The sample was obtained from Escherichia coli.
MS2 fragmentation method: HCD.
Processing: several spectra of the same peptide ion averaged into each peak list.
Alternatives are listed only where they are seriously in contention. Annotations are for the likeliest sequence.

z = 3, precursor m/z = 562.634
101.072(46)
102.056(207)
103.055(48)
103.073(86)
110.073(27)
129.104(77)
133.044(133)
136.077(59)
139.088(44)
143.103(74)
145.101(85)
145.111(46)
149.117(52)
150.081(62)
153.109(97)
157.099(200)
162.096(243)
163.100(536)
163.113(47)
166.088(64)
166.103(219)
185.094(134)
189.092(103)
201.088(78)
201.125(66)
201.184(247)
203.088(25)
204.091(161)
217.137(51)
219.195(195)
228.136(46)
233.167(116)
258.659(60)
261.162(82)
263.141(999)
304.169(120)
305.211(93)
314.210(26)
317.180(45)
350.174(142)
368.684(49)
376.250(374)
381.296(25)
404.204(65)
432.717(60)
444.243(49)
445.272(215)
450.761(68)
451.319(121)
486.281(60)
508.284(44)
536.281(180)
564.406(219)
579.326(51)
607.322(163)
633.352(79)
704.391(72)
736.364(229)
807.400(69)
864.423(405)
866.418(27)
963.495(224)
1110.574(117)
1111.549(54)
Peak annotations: y1 (166.088); y2 (263.141); y3 (350.174); b1 (376.250); b2 (536.281); b3 (607.322); b4 (736.364); b5 (807.400); b6 (864.423); b7 (963.495); b8 (1110.574); a2 (508.284); a3 (579.326); int AGV (228.136); int GVF (304.169); int LIS (314.210); imm E (102.056); imm C(cam) (133.044); tag ion (305.211)
Top candidate: (+304.21)-AC(+57.02)AEAGVFLISPF
Est. probability: 99%
PTMs: an iTRAQ 8-plex tag on the N-terminus and carbamidomethylation on C2; Calculated monoisotopic mass: 1684.8801 Da; Cleavages seen: 11 of 12; Stretches of unproven order: none